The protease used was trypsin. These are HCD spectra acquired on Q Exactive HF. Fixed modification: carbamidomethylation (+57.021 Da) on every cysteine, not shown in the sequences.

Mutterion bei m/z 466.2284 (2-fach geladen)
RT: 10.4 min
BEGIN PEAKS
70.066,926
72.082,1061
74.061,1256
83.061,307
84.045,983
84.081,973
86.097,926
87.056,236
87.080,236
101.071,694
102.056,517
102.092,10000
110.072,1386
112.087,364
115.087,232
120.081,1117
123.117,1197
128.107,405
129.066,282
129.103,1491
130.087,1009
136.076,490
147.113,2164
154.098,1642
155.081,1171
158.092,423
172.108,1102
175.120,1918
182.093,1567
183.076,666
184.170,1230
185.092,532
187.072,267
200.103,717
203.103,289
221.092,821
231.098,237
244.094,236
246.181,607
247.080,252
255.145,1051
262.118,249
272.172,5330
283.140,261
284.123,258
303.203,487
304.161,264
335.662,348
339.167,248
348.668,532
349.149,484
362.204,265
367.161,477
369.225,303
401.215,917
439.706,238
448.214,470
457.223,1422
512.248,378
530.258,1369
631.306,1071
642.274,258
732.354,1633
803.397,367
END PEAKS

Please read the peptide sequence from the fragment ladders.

The neutral mass calculated from the precursor m/z 466.2284 and charge 2+ is 930.442 Da.

y ions in order from the C-terminus, measured from water plus a proton (19.018):
y1 175.120: +156.102 = R
y2 272.172: +97.052 = P
y3 401.215: +129.043 = E
y4 530.258: +129.043 = E
y5 631.306: +101.048 = T
y6 732.354: +101.048 = T
y7 803.397: +71.043 = A
MH+ - last y ion: 128.05 = Q

The peptide that matches is QATTEEPR, with a calculated mass of 930.441 Da.

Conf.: 99%
Ion assignments: y1 at 175.120, y2 at 272.172, y3 at 401.215, y4 at 530.258, y5 at 631.306, y6 at 732.354, y7 at 803.397, b2 at 200.103, y1-17 at 158.092, y2-17 at 255.145, y4-18 at 512.248, b2-18 at 182.093, b2-17 at 183.076, b3-18 at 283.140, b3-17 at 284.123, b6-18 at 642.274, a1 at 101.071, a2 at 172.108, parent-18^2 at 457.223, imm P at 70.066, imm T at 74.061, imm E-18 at 84.045, imm E at 102.056, imm R-17 at 112.087